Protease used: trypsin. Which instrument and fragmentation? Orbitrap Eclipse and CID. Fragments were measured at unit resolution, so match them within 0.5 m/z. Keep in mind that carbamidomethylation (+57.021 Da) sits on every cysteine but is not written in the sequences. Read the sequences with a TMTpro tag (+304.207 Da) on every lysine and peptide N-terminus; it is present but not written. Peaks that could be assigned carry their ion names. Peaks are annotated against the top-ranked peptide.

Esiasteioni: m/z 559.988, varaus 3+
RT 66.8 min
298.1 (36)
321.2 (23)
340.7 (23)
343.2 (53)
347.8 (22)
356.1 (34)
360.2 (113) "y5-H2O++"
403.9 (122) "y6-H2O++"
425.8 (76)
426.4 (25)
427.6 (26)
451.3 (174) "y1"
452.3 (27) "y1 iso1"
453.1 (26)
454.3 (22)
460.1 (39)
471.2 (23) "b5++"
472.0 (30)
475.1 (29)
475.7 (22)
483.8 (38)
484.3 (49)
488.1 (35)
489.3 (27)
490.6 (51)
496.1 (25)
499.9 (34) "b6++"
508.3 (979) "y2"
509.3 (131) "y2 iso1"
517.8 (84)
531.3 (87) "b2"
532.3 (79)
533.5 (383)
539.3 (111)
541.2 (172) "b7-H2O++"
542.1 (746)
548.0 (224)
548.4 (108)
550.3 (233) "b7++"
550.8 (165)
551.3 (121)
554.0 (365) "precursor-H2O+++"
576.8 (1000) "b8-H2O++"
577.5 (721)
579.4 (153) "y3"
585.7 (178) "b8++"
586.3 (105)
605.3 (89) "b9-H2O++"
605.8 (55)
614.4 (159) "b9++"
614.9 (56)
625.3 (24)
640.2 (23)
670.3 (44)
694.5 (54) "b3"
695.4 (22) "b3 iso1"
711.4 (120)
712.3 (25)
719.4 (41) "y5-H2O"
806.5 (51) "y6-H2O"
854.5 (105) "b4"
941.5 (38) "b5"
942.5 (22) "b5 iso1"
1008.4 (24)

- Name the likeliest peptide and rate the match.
  LIYCSGTAGK (0.99)

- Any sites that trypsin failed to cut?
  No, none.